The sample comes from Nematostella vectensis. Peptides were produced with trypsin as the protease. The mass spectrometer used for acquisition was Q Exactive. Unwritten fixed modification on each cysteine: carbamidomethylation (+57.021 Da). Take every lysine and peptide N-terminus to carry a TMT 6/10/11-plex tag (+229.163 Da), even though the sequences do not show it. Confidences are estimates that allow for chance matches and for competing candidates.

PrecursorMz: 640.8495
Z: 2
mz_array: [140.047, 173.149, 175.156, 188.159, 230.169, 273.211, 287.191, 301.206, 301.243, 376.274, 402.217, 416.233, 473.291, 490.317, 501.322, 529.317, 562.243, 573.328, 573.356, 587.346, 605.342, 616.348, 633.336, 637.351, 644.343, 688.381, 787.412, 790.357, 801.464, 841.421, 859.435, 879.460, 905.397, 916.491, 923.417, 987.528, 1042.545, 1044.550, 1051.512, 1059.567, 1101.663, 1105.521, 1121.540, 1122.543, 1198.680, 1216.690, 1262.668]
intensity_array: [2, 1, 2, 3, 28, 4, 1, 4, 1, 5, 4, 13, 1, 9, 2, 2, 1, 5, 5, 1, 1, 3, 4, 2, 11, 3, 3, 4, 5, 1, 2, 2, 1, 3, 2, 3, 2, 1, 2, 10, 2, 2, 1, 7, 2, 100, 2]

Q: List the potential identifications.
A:
1. ADIDM[Oxidation]NK | almost certain, 99%

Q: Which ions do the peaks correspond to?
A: 230.169 is intact tag, 273.211 is a1+, 301.206 is b1+, 376.274 is y1+, 416.233 is b2+, 473.291 is y2-NH3+, 490.317 is y2+, 501.322 is a3+, 529.317 is b3+, 573.356 is y3-CH4SO+, 616.348 is a4+, 637.351 is y3+, 644.343 is b4+, 688.381 is y4-CH4SO+, 801.464 is y5-CH4SO+, 841.421 is b6-CH4SO+, 916.491 is y6-CH4SO+

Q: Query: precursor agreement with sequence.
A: -0.3 ppm, based on a calculated m/z of 640.8497.

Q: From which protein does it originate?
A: Small ribosomal subunit protein uS13 (NEMVEDRAFT_v1g245261, A7SH82), residues 48 to 54.

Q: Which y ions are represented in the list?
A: y1, y2 and y3.